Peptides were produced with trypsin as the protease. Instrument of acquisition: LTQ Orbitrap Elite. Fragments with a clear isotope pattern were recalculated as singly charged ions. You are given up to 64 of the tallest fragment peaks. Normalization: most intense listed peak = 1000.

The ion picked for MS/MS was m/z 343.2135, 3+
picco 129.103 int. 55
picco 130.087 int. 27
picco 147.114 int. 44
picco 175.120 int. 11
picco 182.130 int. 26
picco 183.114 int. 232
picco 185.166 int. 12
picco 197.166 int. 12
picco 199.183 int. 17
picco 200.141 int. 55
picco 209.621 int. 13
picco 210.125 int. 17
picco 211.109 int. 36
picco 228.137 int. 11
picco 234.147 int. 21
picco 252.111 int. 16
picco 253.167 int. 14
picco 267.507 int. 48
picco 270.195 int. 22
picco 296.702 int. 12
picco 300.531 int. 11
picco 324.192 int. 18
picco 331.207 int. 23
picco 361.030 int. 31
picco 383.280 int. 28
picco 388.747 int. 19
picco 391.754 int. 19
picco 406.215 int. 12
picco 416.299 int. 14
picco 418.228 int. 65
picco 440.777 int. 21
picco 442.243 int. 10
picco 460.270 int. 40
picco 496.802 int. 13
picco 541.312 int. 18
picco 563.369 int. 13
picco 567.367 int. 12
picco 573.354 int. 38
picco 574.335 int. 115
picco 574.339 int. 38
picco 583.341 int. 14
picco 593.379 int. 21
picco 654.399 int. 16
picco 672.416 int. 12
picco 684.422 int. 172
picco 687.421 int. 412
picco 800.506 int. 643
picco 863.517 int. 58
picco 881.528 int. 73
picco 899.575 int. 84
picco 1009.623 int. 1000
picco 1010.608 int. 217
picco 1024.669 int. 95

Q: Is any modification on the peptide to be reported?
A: Modifications to report: none.

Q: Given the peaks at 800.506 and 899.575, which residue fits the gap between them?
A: The difference is 99.069, which corresponds to valine (V), residue mass 99.068.

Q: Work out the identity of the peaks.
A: 147.114 is y1+; 234.147 is y2+; 209.621 is y4++; 574.335 is y5+; 687.421 is y6+; 800.506 is y7+; 267.507 is y7+++; 899.575 is y8+; 300.531 is y8+++; 228.137 is b2+; 881.528 is b8+; 129.103 is y1-H2O+; 130.087 is y1-NH3+; 391.754 is y7-H2O++; 210.125 is b2-H2O+; 211.109 is b2-NH3+; 324.192 is b3-NH3+; 593.379 is b5-NH3+; 296.702 is b5-H2O++; 388.747 is b7-H2O++; 863.517 is b8-H2O+; 200.141 is a2+; 270.195 is internal-LR; 383.280 is internal-LLR

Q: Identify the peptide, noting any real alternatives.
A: QVLLRPSSK (near certain)